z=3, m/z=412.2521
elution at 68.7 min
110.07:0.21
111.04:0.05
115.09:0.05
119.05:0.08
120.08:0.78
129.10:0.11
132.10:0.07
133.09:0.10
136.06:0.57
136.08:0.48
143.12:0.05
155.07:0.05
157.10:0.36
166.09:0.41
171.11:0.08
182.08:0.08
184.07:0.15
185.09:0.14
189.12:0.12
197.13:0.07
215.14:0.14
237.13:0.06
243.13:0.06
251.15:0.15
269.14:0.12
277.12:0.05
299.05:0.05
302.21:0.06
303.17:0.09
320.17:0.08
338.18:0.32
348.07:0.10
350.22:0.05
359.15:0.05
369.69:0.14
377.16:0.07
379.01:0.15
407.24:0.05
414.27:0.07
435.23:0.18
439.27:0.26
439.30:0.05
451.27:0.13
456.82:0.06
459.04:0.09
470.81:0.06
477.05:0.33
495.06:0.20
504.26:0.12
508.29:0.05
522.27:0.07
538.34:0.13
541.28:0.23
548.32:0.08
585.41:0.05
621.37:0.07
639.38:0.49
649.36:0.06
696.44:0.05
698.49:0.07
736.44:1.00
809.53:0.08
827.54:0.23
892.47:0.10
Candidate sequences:
#1 KKKTVIEIEF	very strong
Elemental formula: C58H99N13O16
Calculated monoisotopic mass: 1233.7333 Da
Precursor mass error: +1.0 ppm
Matched intensity: 19%
Bonds covered: 6 of 9
Protein's organism: Homo sapiens
Annotated peaks:
| m/z | ion |
|---|---|
| 120.08 | imm F |
| 129.10 | b2++ |
| 166.09 | y1 |
| 277.12 | y2-H2O |
| 414.27 | b7++ |
| 470.81 | b8++ |
| 585.41 | b5 |
| 698.49 | b6 |
| 809.53 | b7-H2O |
| 827.54 | b7 |

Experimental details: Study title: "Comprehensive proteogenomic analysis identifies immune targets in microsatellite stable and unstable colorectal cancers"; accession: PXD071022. The sample under study is from Homo sapiens. The sample: material: primary tumor tissue (colon); clinical group: colorectal adenocarcinoma; extract: HLA class I peptides (W6/32 immunoprecipitation). Note that the peptides were measured with no protease digestion. MS instrument: Orbitrap Ascend.